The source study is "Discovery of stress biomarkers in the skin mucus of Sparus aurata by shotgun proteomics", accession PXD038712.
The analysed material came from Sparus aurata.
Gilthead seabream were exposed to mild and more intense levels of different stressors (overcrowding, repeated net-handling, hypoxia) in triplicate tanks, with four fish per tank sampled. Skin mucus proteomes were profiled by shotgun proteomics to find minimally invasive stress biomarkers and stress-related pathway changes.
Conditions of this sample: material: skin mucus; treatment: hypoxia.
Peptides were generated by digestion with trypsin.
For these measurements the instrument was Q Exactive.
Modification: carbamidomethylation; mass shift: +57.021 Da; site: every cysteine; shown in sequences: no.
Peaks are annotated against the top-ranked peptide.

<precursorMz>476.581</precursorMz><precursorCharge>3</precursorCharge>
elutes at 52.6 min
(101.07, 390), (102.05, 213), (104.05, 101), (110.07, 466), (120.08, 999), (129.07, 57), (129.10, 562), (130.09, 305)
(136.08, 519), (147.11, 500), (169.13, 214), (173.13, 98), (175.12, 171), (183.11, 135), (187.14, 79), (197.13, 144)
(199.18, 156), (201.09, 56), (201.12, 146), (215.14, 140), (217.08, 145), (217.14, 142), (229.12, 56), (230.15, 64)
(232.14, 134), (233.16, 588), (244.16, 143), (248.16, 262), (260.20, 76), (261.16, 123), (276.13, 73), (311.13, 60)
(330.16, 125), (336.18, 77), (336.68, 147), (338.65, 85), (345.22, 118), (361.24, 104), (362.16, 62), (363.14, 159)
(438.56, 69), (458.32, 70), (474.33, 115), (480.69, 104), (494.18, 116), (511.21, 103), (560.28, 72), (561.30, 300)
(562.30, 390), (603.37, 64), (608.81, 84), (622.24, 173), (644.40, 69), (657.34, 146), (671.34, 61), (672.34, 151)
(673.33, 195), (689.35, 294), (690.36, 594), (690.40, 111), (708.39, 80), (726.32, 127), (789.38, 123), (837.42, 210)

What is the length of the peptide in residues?
Number of residues: 12.

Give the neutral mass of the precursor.
From (m/z − 1.00728) × 3 we get 1426.721 Da.

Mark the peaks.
{"147.11": "y1", "248.16": "y2", "361.24": "y3", "474.33": "y4", "603.37": "y5", "690.40": "y6", "511.21": "b4", "129.10": "y1-H2O", "130.09": "y1-NH3", "230.15": "y2-H2O", "362.16": "b3-H2O", "363.14": "b3-NH3", "494.18": "b4-NH3", "622.24": "b5-NH3", "311.13": "b5-H2O^2", "101.07": "a1", "330.16": "int SEL", "102.05": "imm. E", "104.05": "imm. M", "110.07": "imm. H"}

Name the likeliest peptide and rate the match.
QNHMQVSELITK [0.99]